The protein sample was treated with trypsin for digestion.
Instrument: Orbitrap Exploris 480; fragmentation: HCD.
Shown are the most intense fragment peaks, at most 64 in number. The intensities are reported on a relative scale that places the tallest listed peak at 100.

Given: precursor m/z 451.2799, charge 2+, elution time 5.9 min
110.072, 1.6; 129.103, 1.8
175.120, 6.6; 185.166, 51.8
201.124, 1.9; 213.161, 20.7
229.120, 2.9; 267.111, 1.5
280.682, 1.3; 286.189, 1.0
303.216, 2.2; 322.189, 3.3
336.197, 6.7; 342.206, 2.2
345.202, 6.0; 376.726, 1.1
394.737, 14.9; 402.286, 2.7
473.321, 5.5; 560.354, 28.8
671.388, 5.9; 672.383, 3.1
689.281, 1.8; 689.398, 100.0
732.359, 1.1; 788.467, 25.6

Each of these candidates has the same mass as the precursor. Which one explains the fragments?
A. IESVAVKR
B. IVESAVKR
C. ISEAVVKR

Option B. Matched b and y ion counts: 6 for A, 12 for B and 6 for C.

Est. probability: 0.99
Fragment ions: 175.120 [y1] | 185.166 [a2] | 201.124 [VE-28 internal] | 213.161 [b2] | 229.120 [VE internal] | 280.682 [y5^2] | 286.189 [y2-17] | 303.216 [y2] | 336.197 [y6-18^2] | 342.206 [b3] | 345.202 [y6^2] | 394.737 [y7^2] | 402.286 [y3] | 473.321 [y4] | 560.354 [y5] | 671.388 [y6-18] | 689.398 [y6] | 788.467 [y7]